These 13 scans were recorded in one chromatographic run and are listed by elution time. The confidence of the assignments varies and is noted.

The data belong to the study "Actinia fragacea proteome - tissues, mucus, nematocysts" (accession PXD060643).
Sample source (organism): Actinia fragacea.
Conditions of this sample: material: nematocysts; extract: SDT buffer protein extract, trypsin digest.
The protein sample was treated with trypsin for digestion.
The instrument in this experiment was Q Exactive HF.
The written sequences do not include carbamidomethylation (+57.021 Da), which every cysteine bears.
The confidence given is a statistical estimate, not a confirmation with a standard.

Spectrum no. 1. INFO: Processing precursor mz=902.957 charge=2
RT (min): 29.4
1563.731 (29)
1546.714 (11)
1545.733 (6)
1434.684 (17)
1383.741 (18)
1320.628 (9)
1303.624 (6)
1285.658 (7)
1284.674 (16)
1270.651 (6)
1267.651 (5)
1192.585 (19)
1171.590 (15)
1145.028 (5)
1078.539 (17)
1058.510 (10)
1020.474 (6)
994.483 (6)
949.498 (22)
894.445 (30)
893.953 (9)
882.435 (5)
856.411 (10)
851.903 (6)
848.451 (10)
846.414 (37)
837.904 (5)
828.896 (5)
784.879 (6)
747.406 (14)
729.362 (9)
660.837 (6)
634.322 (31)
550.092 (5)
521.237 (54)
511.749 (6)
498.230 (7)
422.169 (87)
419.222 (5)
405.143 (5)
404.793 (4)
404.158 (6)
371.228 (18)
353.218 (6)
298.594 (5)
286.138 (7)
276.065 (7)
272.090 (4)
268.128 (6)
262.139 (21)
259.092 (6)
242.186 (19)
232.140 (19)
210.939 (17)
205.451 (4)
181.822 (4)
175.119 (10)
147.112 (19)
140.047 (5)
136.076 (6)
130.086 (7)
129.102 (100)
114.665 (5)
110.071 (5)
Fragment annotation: nothing assigned
Best match: no peptide assigned
Measured neutral mass: 1803.899 Da

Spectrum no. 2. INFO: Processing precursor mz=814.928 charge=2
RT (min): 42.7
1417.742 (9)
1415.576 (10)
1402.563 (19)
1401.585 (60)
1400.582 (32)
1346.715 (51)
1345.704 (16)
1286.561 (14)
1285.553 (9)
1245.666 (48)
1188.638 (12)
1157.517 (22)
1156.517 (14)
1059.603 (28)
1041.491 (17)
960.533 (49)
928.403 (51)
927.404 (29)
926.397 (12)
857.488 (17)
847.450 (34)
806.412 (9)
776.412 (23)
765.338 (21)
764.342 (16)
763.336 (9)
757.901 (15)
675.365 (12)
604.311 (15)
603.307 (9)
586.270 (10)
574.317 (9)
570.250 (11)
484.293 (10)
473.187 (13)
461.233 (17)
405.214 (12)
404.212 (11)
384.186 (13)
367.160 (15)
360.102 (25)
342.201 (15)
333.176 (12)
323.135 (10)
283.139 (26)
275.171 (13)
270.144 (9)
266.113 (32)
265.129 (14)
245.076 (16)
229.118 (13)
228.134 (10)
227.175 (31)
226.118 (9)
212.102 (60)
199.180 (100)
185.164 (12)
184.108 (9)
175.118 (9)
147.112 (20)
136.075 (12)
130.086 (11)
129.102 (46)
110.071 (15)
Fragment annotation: nothing assigned
Best match: no confident match
Measured neutral mass: 1627.841 Da

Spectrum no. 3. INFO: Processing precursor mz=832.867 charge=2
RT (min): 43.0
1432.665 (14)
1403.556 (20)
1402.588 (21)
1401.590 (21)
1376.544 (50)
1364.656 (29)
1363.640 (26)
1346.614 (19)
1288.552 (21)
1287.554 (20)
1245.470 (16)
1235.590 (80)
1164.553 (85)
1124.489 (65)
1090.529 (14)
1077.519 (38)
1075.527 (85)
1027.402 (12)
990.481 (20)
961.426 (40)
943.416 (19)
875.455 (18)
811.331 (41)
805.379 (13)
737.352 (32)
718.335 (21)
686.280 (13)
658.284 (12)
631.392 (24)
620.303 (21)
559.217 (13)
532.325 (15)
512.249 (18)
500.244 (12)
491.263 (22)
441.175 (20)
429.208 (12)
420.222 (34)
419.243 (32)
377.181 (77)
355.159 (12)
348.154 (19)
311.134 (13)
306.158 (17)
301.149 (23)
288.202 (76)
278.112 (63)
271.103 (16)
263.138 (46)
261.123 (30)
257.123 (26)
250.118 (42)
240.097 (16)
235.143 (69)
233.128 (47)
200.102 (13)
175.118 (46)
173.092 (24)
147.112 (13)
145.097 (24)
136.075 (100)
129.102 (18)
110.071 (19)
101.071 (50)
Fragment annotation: y1-H2O (129.102) | immonium Y (136.075) | y1 (147.112) | a2 (235.143) | b2 (263.138) | b3 (377.181) | y3 (420.222) | int. YNY (441.175) | y4 (491.263) | y5 (620.303) | b5-NH3 (686.280) | y8-H2O (943.416) | y8 (961.426) | b8-NH3 (1027.402) | y9 (1124.489) | y10 (1287.554) | y10 M+1 (1288.552) | y11 (1401.590) | y11 M+1 (1402.588)
Best match: VYNYYEPDEACIK selected as M+1 0.99
Measured neutral mass: 1663.719 Da (M+1 peak)
Stretches of unproven order: V1-Y2, E6-D8, C11-I12

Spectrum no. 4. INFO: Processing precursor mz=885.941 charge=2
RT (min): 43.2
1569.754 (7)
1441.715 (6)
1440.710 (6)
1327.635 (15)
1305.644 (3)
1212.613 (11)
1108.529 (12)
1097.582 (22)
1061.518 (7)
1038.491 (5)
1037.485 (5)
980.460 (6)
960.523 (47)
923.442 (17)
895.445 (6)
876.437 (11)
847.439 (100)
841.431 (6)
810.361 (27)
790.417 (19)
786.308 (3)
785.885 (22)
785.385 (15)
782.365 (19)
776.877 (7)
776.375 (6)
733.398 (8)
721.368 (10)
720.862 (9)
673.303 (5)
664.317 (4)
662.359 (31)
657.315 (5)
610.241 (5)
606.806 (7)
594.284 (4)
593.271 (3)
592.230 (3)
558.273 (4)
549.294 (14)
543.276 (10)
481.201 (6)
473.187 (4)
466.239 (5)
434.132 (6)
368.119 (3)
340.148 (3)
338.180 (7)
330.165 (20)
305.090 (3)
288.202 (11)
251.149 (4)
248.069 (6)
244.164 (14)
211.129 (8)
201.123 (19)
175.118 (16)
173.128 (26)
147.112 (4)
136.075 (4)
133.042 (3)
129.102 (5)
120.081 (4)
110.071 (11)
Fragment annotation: immonium H (110.071) | immonium Y (136.075) | a2 (173.128) | y1 (175.118) | b2 (201.123) | int. HL (251.149) | b3 (330.165) | y2 (338.180) | int. DDH (368.119) | y3 (466.239) | int. ELDD (473.187) | int. LDDH (481.201) | y10^2+ (549.294) | b5 (558.273) | b12-H2O^2+ (594.284) | y11^2+ (606.806) | y5 (662.359) | y12^2+ (664.317) | b6 (673.303) | y13^2+ (720.862) | y13^2+ M+1 (721.368) | y6 (733.398) | y14-H2O^2+ (776.375) | y14-NH3^2+ (776.877) | a7 (782.365) | y14^2+ (785.385) | y14^2+ M+1 (785.885) | y7 (790.417) | b7 (810.361) | y8 (847.439) | parent-H2O^2+ (876.437) | a8 (895.445) | b8 (923.442) | y9 (960.523) | b9 (980.460) | b10 (1037.485) | b10 M+1 (1038.491) | y10 (1097.582) | b11 (1108.529) | y11 (1212.613) | y12 (1327.635) | y13 (1440.710) | y13 M+1 (1441.715) | y14 (1569.754)
Best match: TVELDDHLGGAPVQYR selected as M+1 0.99
Measured neutral mass: 1769.867 Da (M+1 peak)
Stretches of unproven order: T1-V2, P12-V13

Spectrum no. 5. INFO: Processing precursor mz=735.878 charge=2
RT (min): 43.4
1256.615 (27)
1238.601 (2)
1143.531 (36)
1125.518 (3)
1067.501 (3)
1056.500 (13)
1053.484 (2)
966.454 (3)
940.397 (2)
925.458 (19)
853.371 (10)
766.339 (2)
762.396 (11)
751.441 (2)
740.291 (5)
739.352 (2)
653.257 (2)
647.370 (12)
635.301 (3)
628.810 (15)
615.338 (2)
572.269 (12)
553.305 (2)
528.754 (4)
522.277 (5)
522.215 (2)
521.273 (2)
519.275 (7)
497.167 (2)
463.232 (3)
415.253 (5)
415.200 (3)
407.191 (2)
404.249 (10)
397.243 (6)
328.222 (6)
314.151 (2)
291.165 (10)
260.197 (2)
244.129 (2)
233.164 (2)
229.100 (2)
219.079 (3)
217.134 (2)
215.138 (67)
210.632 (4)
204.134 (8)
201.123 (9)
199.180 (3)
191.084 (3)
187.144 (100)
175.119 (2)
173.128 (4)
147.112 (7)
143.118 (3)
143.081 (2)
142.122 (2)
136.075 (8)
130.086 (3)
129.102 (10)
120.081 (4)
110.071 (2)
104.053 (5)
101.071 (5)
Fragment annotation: nothing assigned
Best match: none found
Measured neutral mass: 1469.741 Da

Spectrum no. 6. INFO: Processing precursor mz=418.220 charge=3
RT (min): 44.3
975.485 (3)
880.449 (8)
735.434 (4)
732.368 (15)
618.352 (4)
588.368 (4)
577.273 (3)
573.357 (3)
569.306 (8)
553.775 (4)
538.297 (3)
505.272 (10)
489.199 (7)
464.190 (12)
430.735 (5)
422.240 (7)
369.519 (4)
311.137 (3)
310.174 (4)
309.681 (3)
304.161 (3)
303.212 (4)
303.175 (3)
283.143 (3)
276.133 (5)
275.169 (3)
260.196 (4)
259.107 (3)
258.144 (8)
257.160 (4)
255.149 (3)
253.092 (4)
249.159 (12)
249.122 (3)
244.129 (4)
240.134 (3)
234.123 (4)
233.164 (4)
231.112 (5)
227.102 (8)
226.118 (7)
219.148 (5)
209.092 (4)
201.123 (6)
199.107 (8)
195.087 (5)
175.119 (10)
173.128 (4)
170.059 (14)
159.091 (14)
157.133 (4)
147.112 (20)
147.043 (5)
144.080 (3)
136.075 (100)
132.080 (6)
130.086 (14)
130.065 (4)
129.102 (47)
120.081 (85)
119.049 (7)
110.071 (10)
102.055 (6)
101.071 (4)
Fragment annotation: immonium Q (101.071) | immonium F (120.081) | y1-H2O (129.102) | y1-NH3 (130.086) | immonium Y (136.075) | y1 (147.112) | int. DK (244.129) | a2 (249.159) | y2-H2O (257.160) | y2-NH3 (258.144) | y2 (275.169) | int. FQ (276.133) | int. YF-CO (283.143) | int. YF (311.137) | y3 (422.240) | y6^2+ (430.735) | y4 (569.306) | y5 (732.368) | y7 (975.485)
Best match: YLDKYFFQK selected as M+1 0.99
Measured neutral mass: 1251.638 Da (M+1 peak)
Stretches of unproven order: Y1-L2

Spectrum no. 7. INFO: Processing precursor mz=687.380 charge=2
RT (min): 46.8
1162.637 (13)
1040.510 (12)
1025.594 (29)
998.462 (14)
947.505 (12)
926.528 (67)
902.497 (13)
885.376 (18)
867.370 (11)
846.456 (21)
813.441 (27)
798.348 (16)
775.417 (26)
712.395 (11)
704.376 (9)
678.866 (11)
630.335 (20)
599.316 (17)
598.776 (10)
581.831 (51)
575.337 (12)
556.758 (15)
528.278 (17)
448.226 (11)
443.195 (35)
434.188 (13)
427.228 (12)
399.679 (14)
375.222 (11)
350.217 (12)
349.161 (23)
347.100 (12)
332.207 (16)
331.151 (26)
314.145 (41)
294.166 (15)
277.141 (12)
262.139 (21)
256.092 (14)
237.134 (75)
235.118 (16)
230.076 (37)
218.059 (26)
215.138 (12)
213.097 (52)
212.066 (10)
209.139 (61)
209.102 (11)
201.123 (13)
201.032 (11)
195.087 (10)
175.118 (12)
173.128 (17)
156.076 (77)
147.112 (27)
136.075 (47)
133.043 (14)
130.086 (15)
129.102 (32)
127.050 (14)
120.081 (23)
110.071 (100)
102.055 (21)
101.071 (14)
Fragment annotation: immonium H (110.071) | y1 (156.076) | y2-H2O (195.087) | y2 (213.097) | y3 (314.145) | b3-H2O (331.151) | b3 (349.161) | int. HVI (350.217) | y4 (427.228) | b4 (448.226) | y5 (528.278) | y11^2+ (581.831) | y6 (599.316) | parent-NH3^2+ (678.866) | y7 (712.395) | y8 (813.441) | y9 (926.528) | y10 (1025.594)
Best match: NPHVITIATLTGH 0.99
Measured neutral mass: 1372.745 Da
Stretches of unproven order: N1-P2

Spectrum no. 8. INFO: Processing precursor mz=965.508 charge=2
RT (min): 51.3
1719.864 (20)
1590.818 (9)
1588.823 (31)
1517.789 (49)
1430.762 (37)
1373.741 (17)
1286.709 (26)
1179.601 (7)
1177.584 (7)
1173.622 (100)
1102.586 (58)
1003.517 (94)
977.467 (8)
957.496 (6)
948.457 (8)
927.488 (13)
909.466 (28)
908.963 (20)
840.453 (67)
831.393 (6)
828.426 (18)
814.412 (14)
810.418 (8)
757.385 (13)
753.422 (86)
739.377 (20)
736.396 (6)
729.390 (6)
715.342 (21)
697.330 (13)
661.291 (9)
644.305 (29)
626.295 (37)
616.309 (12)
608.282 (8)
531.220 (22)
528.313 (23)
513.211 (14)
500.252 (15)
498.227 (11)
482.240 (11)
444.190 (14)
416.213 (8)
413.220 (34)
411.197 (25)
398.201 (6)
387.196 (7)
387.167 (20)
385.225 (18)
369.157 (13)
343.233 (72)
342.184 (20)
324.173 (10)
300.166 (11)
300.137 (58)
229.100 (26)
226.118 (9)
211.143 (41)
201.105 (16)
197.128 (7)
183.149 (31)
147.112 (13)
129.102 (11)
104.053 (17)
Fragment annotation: immonium M (104.053) | y1-H2O (129.102) | y1 (147.112) | a2 (183.149) | int. PV (197.128) | int. PM-CO (201.105) | b2 (211.143) | int. PQ (226.118) | int. PM (229.100) | int. PMA (300.137) | b3-H2O (324.173) | b3 (342.184) | y3 (343.233) | a4 (385.225) | int. PMAS (387.167) | int. PQGQ (411.197) | b4 (413.220) | int. PMASG (444.190) | b5-H2O (482.240) | b5 (500.252) | y5 (528.313) | int. PMASGS (531.220) | a7 (616.309) | b7-H2O (626.295) | b7 (644.305) | a8 (729.390) | y7-NH3 (736.396) | b8-H2O (739.377) | y7 (753.422) | b8 (757.385) | b9-H2O (810.418) | b9 (828.426) | y8 (840.453) | y18^2+ (908.963) | y18^2+ M+1 (909.466) | b10 (927.488) | y9 (1003.517) | y10 (1102.586) | y11 (1173.622) | b12 (1177.584) | y12 (1286.709) | y13 (1373.741) | y14 (1430.762) | y15 (1517.789) | y16 (1588.823) | y17 (1719.864)
Best match: IPMASGSIAVYSPQGQPVK 0.75; or something unlisted 0.25
Measured neutral mass: 1929.001 Da

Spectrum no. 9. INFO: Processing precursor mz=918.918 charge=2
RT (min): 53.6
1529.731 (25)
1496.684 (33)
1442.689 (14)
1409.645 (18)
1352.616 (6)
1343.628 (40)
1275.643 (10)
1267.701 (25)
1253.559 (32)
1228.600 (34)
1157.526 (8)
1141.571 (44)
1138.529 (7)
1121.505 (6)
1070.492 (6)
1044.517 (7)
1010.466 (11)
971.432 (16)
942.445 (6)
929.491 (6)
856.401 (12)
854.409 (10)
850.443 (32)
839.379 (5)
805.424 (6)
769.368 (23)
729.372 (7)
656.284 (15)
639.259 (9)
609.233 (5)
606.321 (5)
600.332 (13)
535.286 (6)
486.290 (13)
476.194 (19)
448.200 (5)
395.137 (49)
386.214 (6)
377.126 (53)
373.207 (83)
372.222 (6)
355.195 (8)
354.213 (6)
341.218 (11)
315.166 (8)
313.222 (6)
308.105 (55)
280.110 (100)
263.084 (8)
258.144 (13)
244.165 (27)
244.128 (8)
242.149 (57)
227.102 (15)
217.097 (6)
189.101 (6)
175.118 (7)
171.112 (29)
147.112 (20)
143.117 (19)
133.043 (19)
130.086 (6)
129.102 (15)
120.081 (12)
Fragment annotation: immonium F (120.081) | y1-H2O (129.102) | y1-NH3 (130.086) | a1 (133.043) | y1 (147.112) | int. PE (227.102) | y2-H2O (258.144) | a2 (280.110) | b2 (308.105) | y3-H2O (355.195) | y3 (373.207) | b3-H2O (377.126) | b3 (395.137) | b4-H2O (476.194) | y4 (486.290) | y5 (600.332) | b5 (609.233) | int. PDSLEN (656.284) | y6 (729.372) | y8 (929.491) | y9 (1044.517) | y10 (1141.571) | y11 (1228.600) | y12 (1343.628) | y13 (1442.689) | y14 (1529.731)
Best match: CFSVDSPDSLENIPEK 0.99
Measured neutral mass: 1835.821 Da
Stretches of unproven order: C1-F2, S9-L10, P14-E15

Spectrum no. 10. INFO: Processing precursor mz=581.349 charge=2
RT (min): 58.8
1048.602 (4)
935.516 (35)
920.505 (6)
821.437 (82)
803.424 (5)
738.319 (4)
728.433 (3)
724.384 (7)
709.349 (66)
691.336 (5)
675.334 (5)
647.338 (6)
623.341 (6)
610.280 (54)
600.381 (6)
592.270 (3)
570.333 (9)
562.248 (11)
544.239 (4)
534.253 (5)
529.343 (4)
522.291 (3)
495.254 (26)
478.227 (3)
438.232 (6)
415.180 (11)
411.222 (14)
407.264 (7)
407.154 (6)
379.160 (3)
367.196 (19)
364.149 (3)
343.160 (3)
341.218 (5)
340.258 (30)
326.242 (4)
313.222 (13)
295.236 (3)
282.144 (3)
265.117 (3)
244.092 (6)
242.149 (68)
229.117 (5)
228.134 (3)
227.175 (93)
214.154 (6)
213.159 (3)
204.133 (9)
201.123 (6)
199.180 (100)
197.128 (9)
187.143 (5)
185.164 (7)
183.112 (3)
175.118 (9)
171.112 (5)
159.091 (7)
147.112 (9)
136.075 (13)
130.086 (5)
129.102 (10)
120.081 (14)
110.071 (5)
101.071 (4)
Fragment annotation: y1-H2O (129.102) | y1-NH3 (130.086) | immonium Y (136.075) | y1 (147.112) | int. IV-CO (185.164) | a2 (199.180) | y2 (204.133) | int. IV (213.159) | b2 (227.175) | int. N[Deamidated]GA (244.092) | int. LIV (326.242) | b3 (340.258) | int. VN[Deamidated]GA (343.160) | y3 (367.196) | int. N[Deamidated]GAY (407.154) | y4 (438.232) | y5-NH3 (478.227) | y5 (495.254) | y6 (610.280) | y7 (709.349) | y9 (935.516) | y10 (1048.602)
Best match: LLLIVN[Deamidated]GAYGK 0.99
Measured neutral mass: 1160.683 Da
Stretches of unproven order: none

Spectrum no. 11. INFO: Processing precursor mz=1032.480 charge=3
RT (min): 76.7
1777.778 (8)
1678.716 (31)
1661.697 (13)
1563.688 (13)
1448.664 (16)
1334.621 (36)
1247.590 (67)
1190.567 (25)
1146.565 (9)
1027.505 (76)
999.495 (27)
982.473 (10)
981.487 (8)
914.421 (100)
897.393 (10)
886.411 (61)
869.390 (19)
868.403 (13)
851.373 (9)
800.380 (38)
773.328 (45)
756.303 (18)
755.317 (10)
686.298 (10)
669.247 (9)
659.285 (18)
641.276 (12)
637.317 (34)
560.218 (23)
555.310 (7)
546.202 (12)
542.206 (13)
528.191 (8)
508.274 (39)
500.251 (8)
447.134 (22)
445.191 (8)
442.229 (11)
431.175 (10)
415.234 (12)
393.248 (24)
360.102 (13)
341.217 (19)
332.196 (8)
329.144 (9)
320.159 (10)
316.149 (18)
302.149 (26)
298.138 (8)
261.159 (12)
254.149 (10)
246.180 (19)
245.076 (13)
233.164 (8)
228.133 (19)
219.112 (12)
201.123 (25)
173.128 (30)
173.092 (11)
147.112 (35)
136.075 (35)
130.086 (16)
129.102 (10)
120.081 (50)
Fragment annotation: nothing assigned
Best match: not identified
Measured neutral mass: 3094.418 Da

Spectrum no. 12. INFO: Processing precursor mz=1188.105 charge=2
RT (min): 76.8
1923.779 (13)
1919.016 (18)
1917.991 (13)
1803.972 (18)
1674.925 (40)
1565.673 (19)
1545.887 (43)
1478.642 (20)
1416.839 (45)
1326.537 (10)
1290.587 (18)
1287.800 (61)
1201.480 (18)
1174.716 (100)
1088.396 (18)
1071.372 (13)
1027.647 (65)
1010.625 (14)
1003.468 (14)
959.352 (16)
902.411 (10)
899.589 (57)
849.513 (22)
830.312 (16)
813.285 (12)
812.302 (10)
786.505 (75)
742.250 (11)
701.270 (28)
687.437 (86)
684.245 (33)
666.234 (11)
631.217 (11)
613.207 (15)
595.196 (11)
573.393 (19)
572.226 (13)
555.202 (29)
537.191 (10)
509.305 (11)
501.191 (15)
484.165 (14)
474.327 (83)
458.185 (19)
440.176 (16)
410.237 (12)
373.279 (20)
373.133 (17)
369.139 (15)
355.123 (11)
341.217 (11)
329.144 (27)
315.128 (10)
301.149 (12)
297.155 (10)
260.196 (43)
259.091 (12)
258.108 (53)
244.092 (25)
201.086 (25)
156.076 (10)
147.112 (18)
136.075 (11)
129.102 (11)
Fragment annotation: nothing assigned
Best match: unidentified
Measured neutral mass: 2374.195 Da

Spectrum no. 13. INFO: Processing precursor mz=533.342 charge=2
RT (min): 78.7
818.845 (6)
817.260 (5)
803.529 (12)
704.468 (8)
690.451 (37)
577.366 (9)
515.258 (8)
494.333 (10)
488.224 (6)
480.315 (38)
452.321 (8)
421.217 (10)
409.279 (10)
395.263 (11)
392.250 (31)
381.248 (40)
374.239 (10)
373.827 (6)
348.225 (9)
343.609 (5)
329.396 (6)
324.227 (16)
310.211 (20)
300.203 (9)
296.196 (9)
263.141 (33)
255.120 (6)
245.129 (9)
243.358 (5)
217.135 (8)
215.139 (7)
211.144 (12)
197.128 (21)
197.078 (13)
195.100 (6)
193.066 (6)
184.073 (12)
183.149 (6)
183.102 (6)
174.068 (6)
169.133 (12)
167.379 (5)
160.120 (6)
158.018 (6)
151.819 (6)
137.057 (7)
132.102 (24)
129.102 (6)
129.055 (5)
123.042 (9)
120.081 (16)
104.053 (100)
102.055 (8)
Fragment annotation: immonium M (104.053) | y1 (132.102) | a2 (169.133) | int. PI-CO (183.149) | b2 (197.128) | int. PI (211.144) | y2-H2O (245.129) | y2 (263.141) | b3 (296.196) | int. PVI (310.211) | int. PIL (324.227) | int. PVIA (381.248) | int. IAPI (395.263) | b4 (409.279) | a5 (452.321) | b5 (480.315) | b6 (577.366) | b7 (690.451) | b8 (803.529)
Best match: VPVIAPILML 0.99
Measured neutral mass: 1064.669 Da
Stretches of unproven order: V1-P2